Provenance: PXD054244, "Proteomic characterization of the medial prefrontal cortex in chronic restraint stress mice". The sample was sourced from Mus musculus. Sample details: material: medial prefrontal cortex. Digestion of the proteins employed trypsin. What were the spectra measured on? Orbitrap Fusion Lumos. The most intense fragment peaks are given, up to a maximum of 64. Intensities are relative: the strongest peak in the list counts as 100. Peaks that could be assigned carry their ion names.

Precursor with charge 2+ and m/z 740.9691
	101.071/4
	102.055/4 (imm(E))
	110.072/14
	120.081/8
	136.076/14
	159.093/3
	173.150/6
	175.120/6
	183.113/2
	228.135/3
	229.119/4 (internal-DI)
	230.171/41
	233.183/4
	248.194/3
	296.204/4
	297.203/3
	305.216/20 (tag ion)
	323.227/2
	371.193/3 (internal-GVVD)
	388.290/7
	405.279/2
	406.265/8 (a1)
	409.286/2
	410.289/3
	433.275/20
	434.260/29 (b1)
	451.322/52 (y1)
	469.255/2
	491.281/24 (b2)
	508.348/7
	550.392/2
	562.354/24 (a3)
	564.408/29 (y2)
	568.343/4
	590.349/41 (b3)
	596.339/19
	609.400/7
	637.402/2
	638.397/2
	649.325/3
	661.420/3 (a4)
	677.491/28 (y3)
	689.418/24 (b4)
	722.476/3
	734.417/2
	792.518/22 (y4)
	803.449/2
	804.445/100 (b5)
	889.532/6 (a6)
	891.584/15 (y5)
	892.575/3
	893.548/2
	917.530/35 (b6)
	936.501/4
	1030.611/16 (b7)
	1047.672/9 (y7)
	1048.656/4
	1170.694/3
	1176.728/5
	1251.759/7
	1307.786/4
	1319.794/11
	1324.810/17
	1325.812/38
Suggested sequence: [TMTpro]-EGVVDILK[TMTpro] (prob. 99%)
Precursor error: +5.3 ppm | Share of listed intensity explained: 62% | Bond coverage: 7 of 7